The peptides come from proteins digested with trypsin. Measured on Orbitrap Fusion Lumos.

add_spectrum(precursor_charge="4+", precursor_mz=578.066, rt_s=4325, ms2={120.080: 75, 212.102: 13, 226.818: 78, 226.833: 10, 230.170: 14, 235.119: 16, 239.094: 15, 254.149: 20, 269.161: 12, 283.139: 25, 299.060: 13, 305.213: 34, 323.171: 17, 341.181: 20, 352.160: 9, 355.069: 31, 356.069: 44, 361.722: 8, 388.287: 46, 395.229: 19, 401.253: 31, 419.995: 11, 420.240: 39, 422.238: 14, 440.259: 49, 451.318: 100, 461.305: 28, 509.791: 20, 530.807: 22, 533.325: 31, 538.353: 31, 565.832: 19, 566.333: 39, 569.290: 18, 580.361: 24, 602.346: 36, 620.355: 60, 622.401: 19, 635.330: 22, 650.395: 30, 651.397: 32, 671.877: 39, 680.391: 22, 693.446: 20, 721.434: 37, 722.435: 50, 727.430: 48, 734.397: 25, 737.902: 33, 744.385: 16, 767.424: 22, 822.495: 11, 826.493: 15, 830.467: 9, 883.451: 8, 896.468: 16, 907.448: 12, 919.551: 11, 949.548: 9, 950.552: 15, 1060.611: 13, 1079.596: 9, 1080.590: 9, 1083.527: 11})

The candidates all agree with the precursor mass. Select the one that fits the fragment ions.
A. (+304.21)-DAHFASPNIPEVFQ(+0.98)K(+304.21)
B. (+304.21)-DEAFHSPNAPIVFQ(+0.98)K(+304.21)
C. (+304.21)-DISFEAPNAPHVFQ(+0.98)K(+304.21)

Answer: C

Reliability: almost certain, 99%
Matched peaks:
120.080	Imm-F
283.139	internal-APN
305.213	intact tag
420.240	b1
451.318	y1
530.807	y6++
533.325	b2
580.361	y2
602.346	b3-H2O
620.355	b3
671.877	y9++
727.430	y3
767.424	b4
826.493	y4
896.468	b5
1060.611	y6